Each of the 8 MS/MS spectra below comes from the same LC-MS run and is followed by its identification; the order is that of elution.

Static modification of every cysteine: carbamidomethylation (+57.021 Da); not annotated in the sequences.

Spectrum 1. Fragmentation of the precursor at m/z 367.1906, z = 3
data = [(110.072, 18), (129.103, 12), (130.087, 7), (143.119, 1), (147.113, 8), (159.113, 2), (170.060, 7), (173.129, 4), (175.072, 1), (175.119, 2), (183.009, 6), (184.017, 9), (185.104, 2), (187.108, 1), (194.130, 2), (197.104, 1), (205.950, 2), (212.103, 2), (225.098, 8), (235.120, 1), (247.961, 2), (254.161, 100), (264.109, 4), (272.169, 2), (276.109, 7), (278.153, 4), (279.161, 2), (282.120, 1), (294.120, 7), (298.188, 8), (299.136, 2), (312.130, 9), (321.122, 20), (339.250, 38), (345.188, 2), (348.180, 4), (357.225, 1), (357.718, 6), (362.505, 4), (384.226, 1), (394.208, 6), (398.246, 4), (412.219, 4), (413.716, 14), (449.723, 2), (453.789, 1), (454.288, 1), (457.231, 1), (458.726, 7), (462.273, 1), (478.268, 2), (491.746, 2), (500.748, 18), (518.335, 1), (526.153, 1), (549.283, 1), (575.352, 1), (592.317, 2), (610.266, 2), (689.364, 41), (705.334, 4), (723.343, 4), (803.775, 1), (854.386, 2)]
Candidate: VSSHPNSLMK, probability 99%
Protein's organism: Homo sapiens
Assigned peaks:
147.113,y1+
278.153,y2+
478.268,y4+
592.317,y5+
689.364,y6+
345.188,y6++
413.716,y7++
457.231,y8++
500.748,y9++
187.108,b2+
129.103,y1-H2O+
130.087,y1-NH3+
491.746,y9-H2O++
159.113,a2+
294.120,internal SSH-H2O
299.136,internal PNS
312.130,internal SSH
412.219,internal PNSL
110.072,immonium H

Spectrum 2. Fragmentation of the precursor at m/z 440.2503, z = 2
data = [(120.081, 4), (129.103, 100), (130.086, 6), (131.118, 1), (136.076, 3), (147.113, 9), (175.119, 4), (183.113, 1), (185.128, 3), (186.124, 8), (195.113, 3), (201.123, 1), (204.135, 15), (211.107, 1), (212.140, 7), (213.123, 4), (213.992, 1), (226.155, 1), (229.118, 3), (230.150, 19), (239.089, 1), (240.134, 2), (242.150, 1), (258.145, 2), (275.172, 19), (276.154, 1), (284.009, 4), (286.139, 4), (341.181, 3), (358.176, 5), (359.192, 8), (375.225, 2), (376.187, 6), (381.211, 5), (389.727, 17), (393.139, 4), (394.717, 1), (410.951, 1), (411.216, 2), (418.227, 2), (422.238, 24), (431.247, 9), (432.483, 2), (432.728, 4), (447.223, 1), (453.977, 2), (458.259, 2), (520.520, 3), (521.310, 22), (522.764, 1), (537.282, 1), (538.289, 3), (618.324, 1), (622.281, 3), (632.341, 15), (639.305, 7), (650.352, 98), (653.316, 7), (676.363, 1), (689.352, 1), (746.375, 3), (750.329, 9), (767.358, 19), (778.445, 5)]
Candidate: TKEVFAGK, probability 99%
Protein's organism: Homo sapiens
Assigned peaks:
147.113,y1+
204.135,y2+
275.172,y3+
422.238,y4+
521.310,y5+
650.352,y6+
778.445,y7+
389.727,y7++
230.150,b2+
359.192,b3+
458.259,b4+
676.363,b6+
129.103,y1-H2O+
130.086,y1-NH3+
186.124,y2-H2O+
258.145,y3-NH3+
632.341,y6-H2O+
381.211,y7-NH3++
212.140,b2-H2O+
213.123,b2-NH3+
341.181,b3-H2O+
431.247,precursor-H2O++
201.123,internal EV-CO
211.107,internal EV-H2O
229.118,internal EV
358.176,internal EVF-H2O
376.187,internal EVF
447.223,internal EVFA
120.081,immonium F

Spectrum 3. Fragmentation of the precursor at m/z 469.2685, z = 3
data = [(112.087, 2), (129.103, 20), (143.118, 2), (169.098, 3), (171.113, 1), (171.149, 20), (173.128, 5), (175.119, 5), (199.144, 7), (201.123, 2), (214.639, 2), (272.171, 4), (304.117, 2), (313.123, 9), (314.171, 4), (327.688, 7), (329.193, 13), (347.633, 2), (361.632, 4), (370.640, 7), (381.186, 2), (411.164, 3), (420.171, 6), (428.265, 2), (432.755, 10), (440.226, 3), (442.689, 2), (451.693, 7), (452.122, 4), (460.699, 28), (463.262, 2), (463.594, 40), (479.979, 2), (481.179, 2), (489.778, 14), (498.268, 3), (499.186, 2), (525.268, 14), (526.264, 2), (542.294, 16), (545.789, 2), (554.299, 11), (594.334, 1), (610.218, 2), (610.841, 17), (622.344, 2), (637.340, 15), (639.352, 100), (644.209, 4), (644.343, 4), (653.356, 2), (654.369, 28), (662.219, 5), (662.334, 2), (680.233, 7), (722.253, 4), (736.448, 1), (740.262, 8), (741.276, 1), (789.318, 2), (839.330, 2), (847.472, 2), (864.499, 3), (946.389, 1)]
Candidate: KGLENPLPERPR, probability 99%
Protein's organism: Homo sapiens
Assigned peaks:
175.119,y1+
272.171,y2+
214.639,y3++
654.369,y5+
327.688,y5++
864.499,y7+
432.755,y7++
489.778,y8++
554.299,y9++
610.841,y10++
542.294,b5+
639.352,b6+
637.340,y5-NH3+
847.472,y7-NH3+
545.789,y9-NH3++
169.098,b2-NH3+
525.268,b5-NH3+
463.262,precursor-H2O+++
463.594,precursor-NH3+++
143.118,internal GL-CO
171.113,internal GL
112.087,immonium R-NH3

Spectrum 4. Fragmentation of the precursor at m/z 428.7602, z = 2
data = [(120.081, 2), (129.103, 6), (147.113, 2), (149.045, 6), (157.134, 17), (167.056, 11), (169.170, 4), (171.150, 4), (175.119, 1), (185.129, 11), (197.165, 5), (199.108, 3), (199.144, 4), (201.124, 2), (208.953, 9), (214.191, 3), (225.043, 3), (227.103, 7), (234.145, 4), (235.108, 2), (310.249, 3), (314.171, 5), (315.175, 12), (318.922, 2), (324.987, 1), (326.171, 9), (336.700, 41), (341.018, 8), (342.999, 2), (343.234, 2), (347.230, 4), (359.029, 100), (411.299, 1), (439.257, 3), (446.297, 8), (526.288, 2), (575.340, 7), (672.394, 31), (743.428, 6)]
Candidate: IAPEVLSK, probability 99%
Protein's organism: Homo sapiens
Assigned peaks:
147.113,y1+
234.145,y2+
347.230,y3+
446.297,y4+
575.340,y5+
672.394,y6+
336.700,y6++
743.428,y7+
185.129,b2+
129.103,y1-H2O+
157.134,a2+
326.171,internal PEV
439.257,internal PEVL
526.288,internal PEVLS

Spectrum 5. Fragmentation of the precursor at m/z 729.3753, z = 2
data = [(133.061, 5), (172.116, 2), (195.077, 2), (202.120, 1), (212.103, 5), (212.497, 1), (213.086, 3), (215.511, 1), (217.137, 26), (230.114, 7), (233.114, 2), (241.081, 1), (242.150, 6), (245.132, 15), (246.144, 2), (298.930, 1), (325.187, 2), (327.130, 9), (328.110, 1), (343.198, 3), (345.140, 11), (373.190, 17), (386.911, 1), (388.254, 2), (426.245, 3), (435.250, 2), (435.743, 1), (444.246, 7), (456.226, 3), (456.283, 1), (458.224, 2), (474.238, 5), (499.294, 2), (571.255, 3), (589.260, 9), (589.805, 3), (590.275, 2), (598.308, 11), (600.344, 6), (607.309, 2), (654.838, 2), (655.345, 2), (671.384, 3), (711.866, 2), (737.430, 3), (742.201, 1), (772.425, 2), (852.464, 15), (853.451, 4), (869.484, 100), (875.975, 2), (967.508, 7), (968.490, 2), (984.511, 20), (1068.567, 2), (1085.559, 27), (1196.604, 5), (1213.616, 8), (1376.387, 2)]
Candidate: MLQTDPTARPTIN, probability 98%
Protein's organism: Homo sapiens
Assigned peaks:
133.061,y1+
246.144,y2+
444.246,y4+
600.344,y5+
671.384,y6+
772.425,y7+
869.484,y8+
435.250,y8++
984.511,y9+
1085.559,y10+
1213.616,y11+
607.309,y11++
245.132,b2+
373.190,b3+
474.238,b4+
589.260,b5+
852.464,y8-NH3+
426.245,y8-H2O++
1196.604,y11-NH3+
598.308,y11-H2O++
655.345,y12-NH3++
456.226,b4-H2O+
571.255,b5-H2O+
654.838,b12-NH3++
217.137,a2+
202.120,internal QT-CO
212.103,internal QT-H2O
213.086,internal DP
230.114,internal QT
242.150,internal LQ
325.187,internal LQT-H2O
327.130,internal QTD-H2O
343.198,internal LQT
345.140,internal QTD
458.224,internal LQTD

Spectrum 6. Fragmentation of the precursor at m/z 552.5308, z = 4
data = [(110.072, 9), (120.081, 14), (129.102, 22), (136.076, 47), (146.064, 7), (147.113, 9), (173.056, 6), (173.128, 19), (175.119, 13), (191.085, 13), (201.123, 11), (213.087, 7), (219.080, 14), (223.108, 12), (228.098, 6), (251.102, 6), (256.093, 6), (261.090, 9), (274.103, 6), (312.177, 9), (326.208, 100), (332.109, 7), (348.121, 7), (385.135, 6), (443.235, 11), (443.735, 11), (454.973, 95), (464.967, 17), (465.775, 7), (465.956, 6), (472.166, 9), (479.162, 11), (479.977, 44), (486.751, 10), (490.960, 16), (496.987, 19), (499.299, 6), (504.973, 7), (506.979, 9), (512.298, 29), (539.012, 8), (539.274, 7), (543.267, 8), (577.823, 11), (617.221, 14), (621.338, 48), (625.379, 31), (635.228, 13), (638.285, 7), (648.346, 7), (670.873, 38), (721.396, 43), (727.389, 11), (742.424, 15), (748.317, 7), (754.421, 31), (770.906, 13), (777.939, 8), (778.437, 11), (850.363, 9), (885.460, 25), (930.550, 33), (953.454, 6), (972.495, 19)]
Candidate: DGTESYLTVSSHPNSLMKKI, probability 90%
Protein's organism: Homo sapiens
Assigned peaks:
930.550,y8+
465.775,y8++
577.823,y10++
621.338,y11++
670.873,y12++
721.396,y13++
777.939,y14++
173.056,b2+
274.103,b3+
256.093,b3-H2O+
385.135,b4-H2O+
472.166,b5-H2O+
635.228,b6-H2O+
748.317,b7-H2O+
110.072,immonium H
136.076,immonium Y
778.437,y14++ isotope

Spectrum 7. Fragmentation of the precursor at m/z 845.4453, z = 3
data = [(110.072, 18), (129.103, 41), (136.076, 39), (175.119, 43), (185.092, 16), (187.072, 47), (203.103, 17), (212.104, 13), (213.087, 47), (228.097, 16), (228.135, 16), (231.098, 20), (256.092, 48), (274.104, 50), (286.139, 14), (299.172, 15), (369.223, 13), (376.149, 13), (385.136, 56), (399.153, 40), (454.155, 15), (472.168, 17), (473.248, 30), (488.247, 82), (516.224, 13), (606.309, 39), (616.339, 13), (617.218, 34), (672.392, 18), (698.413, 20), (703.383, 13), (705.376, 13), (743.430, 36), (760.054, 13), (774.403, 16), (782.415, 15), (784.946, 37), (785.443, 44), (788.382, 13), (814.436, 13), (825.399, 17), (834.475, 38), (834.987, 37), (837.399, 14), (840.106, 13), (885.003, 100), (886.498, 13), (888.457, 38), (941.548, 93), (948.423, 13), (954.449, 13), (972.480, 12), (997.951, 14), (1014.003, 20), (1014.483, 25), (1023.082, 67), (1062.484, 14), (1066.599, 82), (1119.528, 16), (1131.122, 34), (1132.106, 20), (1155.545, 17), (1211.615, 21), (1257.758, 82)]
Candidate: DGTESYLTVSSHPNSLMKKITLL, probability 90%
Protein's organism: Homo sapiens
Assigned peaks:
1257.758,y11+
784.946,y14++
834.475,y15++
885.003,y16++
941.548,y17++
1023.082,y18++
1066.599,y19++
1131.122,y20++
274.104,b3+
256.092,b3-H2O+
385.136,b4-H2O+
472.168,b5-H2O+
948.423,b9-H2O+
203.103,internal TE-CO
212.104,internal PN
213.087,internal TE-H2O
231.098,internal TE
110.072,immonium H
136.076,immonium Y
785.443,y14++ isotope

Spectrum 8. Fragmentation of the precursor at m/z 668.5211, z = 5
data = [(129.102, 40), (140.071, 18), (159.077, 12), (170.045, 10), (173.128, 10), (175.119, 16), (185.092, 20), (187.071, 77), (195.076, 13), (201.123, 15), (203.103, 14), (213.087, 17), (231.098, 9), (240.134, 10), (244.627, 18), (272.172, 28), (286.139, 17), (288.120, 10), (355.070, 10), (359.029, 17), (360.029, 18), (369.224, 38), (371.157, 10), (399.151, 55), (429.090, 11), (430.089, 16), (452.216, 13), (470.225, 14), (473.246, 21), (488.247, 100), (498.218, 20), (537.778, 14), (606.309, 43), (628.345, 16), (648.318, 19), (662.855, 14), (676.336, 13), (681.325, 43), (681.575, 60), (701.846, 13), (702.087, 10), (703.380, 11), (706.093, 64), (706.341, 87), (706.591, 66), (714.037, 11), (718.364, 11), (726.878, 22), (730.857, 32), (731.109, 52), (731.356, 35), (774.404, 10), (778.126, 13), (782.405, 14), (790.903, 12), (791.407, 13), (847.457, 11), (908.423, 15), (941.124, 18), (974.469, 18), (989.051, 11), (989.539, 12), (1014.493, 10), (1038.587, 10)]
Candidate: RETGEVVDCHLSDM[Oxidation]LQQLHSVNASKPSER, probability 90%
Protein's organism: Homo sapiens
Assigned peaks:
175.119,y1+
488.247,y4+
244.627,y4++
703.380,y6+
774.404,y7+
537.778,y10++
606.309,y11++
662.855,y12++
726.878,y13++
790.903,y14++
847.457,y15++
908.423,b24+++
718.364,y13-NH3++
782.405,y14-NH3++
286.139,internal GEV
288.120,internal ETG
791.407,y14++ isotope

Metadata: Organism(s): Homo sapiens. Method used for fragmentation: HCD.